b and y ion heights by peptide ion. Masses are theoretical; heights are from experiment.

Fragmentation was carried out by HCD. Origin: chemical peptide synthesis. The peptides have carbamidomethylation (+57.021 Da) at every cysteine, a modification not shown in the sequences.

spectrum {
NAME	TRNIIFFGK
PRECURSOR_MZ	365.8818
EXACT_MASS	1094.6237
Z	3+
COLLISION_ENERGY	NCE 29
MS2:
(147.113 14) [y1]
(204.134 68) [y2]
(258.156 10) [b2]
(351.203 40) [y3]
(372.199 75) [b3]
(485.283 100) [b4]
(498.271 52) [y4]
(598.367 9) [b5]
(611.355 5) [y5]
}

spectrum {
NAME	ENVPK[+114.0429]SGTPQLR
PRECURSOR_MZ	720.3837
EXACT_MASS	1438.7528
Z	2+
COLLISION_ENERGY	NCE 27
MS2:
(175.119 1) [y1]
(244.093 13) [b2]
(343.161 4) [b3]
(513.314 6) [y4]
(549.307 100) [y9++]
(598.841 11) [y10++]
(614.362 1) [y5]
(671.383 5) [y6]
(758.416 10) [y7]
(1000.553 3) [y8]
(1097.606 30) [y9]
}

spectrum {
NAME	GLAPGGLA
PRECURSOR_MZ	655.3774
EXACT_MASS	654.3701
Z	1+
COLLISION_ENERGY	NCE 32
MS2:
(171.113 7) [b2]
(203.139 2) [y2]
(242.150 4) [b3]
(260.160 3) [y3]
(317.182 4) [y4]
(396.224 10) [b5]
(414.235 100) [y5]
(453.246 4) [b6]
(485.272 13) [y6]
(566.330 4) [b7]
}